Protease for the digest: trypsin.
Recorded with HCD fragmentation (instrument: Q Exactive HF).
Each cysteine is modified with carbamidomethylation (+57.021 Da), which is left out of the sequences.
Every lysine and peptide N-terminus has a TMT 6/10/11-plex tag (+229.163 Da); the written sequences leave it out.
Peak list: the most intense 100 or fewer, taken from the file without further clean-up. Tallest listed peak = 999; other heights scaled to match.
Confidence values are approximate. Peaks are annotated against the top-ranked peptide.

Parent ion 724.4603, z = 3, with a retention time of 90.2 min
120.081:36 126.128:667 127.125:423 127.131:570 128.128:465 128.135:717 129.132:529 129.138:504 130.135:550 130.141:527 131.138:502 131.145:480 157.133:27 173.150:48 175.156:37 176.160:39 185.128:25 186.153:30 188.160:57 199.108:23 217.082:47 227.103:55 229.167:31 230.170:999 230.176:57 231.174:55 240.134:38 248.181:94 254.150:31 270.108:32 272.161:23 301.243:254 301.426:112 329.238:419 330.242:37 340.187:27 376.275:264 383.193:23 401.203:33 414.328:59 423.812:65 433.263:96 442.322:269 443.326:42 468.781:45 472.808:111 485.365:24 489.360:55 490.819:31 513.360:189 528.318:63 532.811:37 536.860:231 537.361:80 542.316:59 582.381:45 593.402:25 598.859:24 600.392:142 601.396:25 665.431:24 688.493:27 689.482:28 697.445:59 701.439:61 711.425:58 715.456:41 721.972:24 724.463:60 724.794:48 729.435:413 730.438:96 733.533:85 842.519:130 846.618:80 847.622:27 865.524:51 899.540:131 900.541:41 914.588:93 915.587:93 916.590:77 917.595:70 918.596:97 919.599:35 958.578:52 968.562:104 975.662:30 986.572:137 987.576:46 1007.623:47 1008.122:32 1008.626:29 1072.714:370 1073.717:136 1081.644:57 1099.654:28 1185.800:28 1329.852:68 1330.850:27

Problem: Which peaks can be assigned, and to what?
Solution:
ion	m/z
intact tag	230.170
reporter	128.135
reporter	126.128
reporter	127.131
reporter	130.135
reporter	129.132
reporter	130.141
reporter	129.138
reporter	131.138
reporter	131.145
reporter	128.128
reporter	127.125
b1	329.238
b5	729.435
y5	1072.714
b2	442.322
y1	376.275
a1	301.243
y5²⁺	536.860
b3	513.360
b4	600.392
b8	986.572
y5+i	1073.717
b7	899.540
b6	842.519
b8-H2O	968.562
b5+i	730.438
y2	733.533
y3	846.618
y5²⁺+i	537.361
y8	1329.852
y3²⁺	423.812
a5	701.439
precursor³⁺	724.463
a2	414.328
int. PELK	697.445
b5-H2O	711.425
b9-H2O	1081.644
intact tag+i	231.174
int. PE	227.103
a8	958.578
y12²⁺	865.524
precursor³⁺+i	724.794
int. SE	217.082
b8+i	987.576
b4-H2O	582.381
b2+i	443.326
b7+i	900.541
b1+i	330.242
int. IASE	401.203
int. IAS-H2O	254.150
y4	975.662
y6	1185.800
b9	1099.654
int. IA-CO	157.133
y3+i	847.622
int. LPE	340.187
y8+i	1330.850
y6²⁺	593.402
b4+i	601.396
int. IA	185.128
y8²⁺	665.431
a3	485.365
y9²⁺	721.972
int. PE-CO	199.108
int. IAS	272.161

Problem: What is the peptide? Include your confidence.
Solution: VIASELGSLPELKK
Confidence: 99%

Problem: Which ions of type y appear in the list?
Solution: y1, y2, y3, y4, y5, y6, y8, y9 and y12.

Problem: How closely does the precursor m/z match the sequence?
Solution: The calculated m/z comes out at 724.4588, for an error of +2.1 ppm.

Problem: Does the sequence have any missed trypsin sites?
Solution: The enzyme failed to cut after K13, giving a count of 1.